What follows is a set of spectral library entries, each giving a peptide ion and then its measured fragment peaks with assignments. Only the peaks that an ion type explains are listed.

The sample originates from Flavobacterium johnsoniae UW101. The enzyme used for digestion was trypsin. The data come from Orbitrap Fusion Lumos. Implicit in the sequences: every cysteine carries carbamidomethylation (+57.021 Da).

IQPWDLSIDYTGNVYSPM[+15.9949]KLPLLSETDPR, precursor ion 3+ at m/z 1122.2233
159.090 3% imm(W)
175.118 7% y(1)
201.122 1% internal-LS
225.122 4% b(2)-NH3
242.149 9% b(2)
245.094 3% internal-PM[+15.9949]
254.160 2% y(2)-H2O
255.144 3% y(2)-NH3
256.143 10% internal-PW-CO
272.170 100% y(2)
273.117 1% internal-TGN
276.136 1% internal-M[+15.9949]K
284.138 9% internal-PW
302.112 3% internal-WD
316.148 2% internal-DLS
373.189 4% internal-PM[+15.9949]K
399.164 30% internal-PWD
486.271 1% internal-PM[+15.9949]KL
512.248 6% internal-PWDL
599.279 3% y(5)-H2O
617.287 1% y(5)
704.317 3% y(6)
817.399 2% y(7)
930.481 1% y(8)
1027.535 22% y(9)
1140.619 5% y(10)
1206.595 1% y(21)²⁺
1268.708 2% y(11)
1448.798 6% y(13)-CH4SO
1512.794 2% y(13)
1535.826 3% y(14)-CH4SO
1599.834 2% y(14)
1698.884 2% y(15)-CH4SO
1699.886 3% y(15)-CH4SO+i
1762.879 1% y(15)
Certainty: firm

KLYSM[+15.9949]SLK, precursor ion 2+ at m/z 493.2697
101.106 7% a(1)
129.101 100% y(1)-H2O
130.085 11% y(1)-NH3
136.075 3% imm(Y)
147.112 20% y(1)
214.190 2% a(2)
224.174 5% b(2)-H2O
225.158 5% b(2)-NH3
242.185 6% b(2)
260.196 4% y(2)
322.105 2% internal-SM[+15.9949]S
347.227 7% y(3)
364.184 2% internal-LYS
388.223 2% b(3)-NH3
405.248 2% b(3)
430.264 3% y(4)-CH4SO
461.272 13% parent-CH4SO²⁺
484.755 7% parent-NH3²⁺
485.167 3% internal-YSM[+15.9949]S
517.295 9% y(5)-CH4SO
581.293 10% y(5)
662.346 3% b(6)-CH4SO
680.357 38% y(6)-CH4SO
708.335 2% b(6)-H2O
709.325 2% b(6)-NH3
726.344 7% b(6)
744.355 41% y(6)
775.430 3% b(7)-CH4SO
793.440 32% y(7)-CH4SO
840.407 2% y(7)-NH3
Certainty: firm

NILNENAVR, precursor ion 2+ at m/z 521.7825
143.117 2% internal-AV-CO
171.112 2% internal-AV
175.118 12% y(1)
200.138 91% a(2)
228.133 25% b(2)
274.185 2% y(2)
341.216 4% b(3)
345.223 4% y(3)
459.265 11% y(4)
588.306 10% y(5)
685.325 5% y(6)-NH3
702.349 43% y(6)
798.404 7% y(7)-NH3
815.432 100% y(7)
Certainty: firm